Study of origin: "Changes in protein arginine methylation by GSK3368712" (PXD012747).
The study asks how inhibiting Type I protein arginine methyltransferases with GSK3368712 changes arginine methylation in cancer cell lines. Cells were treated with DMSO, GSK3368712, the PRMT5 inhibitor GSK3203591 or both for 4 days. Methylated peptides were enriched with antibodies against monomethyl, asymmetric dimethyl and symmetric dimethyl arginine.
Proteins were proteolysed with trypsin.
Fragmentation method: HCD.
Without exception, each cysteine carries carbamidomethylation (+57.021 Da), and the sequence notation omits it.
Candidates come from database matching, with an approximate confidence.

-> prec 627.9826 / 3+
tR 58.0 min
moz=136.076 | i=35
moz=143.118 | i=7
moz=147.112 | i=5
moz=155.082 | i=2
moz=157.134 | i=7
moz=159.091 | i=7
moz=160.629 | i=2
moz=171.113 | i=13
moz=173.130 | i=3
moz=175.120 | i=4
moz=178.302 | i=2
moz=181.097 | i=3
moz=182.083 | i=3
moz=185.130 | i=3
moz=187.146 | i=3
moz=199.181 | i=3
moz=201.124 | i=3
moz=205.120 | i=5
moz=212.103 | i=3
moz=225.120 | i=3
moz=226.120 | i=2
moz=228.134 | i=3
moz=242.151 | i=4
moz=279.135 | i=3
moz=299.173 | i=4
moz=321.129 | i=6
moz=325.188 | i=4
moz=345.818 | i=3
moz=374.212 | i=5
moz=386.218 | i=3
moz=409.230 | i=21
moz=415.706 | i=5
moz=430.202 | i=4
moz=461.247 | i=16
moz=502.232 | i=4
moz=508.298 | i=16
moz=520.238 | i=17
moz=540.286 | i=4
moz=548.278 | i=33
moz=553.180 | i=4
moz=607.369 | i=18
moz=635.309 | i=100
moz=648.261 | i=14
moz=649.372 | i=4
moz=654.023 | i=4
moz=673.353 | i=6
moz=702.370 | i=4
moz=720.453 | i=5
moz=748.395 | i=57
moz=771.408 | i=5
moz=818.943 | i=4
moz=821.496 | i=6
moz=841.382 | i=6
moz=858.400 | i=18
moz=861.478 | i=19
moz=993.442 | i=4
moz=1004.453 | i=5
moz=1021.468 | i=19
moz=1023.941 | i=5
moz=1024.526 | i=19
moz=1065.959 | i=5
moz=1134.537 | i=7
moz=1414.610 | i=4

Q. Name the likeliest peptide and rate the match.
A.
- ALNSDM[Oxidation]PLYILSSSQGR[Methyl] - firm

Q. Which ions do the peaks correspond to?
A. 374.212 is y3, 461.247 is y4, 548.278 is y5, 635.309 is y6, 748.395 is y7, 861.478 is y8, 1024.526 is y9, 185.130 is b2, 299.173 is b3, 648.261 is b6, 858.400 is b8, 1021.468 is b9, 1134.537 is b10, 841.382 is b8-17, 1004.453 is b9-17, 157.134 is a2, 173.130 is internal LS-28, 201.124 is internal LS, 228.134 is internal LN, 136.076 is imm. Y

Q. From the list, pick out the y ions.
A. y3, y4, y5, y6, y7, y8 and y9.

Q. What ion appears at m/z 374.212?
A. You are looking at y3 at m/z 374.212, which corresponds to the last 3 residues (QGR), charge 1+.

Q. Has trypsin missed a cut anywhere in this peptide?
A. None were missed.

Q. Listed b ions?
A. b2, b3, b6, b8, b9 and b10.